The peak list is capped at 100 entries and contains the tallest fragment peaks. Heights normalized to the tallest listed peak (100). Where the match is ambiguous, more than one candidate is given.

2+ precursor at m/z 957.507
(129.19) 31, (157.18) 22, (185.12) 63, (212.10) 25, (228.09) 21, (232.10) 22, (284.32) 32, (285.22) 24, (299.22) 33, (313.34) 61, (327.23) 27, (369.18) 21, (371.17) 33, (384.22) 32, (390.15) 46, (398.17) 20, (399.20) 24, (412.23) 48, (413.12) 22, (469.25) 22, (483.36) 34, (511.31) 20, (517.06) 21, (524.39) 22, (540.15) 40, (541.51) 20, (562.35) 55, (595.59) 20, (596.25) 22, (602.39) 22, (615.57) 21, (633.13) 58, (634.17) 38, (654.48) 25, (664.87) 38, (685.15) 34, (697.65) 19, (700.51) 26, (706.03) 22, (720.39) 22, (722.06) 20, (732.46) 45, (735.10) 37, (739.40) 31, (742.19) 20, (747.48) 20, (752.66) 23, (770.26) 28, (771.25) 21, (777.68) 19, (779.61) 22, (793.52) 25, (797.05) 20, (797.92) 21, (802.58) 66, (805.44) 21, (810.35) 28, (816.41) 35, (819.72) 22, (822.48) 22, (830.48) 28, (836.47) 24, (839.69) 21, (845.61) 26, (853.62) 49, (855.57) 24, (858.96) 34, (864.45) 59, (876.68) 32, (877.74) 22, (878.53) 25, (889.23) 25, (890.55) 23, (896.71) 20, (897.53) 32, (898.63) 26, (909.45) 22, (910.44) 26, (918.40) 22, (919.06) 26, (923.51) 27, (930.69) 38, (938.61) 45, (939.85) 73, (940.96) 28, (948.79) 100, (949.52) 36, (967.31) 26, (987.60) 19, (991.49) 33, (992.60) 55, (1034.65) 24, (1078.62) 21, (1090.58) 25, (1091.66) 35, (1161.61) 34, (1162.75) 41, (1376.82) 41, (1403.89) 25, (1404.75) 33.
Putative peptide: AIVAGVGGQAVTSAVAGDGTGR
Estimated confidence: secure
Could also be: -
Bonds covered: 13 of 21
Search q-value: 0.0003
Neutral mass: 1912.999 Da
Annotation: {"157.18": "a2 or y1-H2O", "185.12": "b2", "232.10": "y2", "284.32": "b3", "327.23": "a4", "390.15": "y4", "412.23": "b5", "511.31": "b6", "562.35": "y6", "633.13": "y7", "732.46": "y8", "890.55": "y10", "923.51": "b11", "948.79": "p-H2O^2", "991.49": "y11", "1090.58": "y12", "1161.61": "y13", "1403.89": "y16"}

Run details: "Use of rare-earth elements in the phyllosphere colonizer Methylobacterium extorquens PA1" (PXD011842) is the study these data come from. The origin of the sample is Methylorubrum extorquens PA1. Recorded for this sample: strain: PA1; material: bacterial cells. Proteins were subjected to digestion with trypsin. Peptides were fragmented with HCD and the spectra were recorded on Orbitrap Fusion. Expect fragment mass errors of up to 0.5 m/z.